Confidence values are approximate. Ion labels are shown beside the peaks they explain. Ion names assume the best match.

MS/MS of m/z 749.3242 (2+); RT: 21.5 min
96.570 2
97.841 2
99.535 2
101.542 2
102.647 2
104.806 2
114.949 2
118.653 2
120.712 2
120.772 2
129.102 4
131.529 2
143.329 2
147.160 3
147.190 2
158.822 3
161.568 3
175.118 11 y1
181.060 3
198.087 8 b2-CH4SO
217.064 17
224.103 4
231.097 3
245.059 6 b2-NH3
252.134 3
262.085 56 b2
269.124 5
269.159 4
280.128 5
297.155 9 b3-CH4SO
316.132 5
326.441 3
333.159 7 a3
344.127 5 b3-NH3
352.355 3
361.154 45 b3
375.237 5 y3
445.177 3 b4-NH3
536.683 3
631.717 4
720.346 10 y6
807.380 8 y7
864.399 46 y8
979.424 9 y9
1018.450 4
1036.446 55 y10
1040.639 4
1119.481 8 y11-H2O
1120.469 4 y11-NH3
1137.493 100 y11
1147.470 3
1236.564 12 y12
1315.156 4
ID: M[Oxidation]NVTGDGSGC[Propionamide]NTVR (likely)
Observed mass: 1496.634 Da

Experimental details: Sample: Prevotella intermedia ATCC 25611 = DSM 20706. Conditions of this sample: strain: ATCC 25611. Cleaved with trypsin. Data were collected on Orbitrap Fusion Lumos.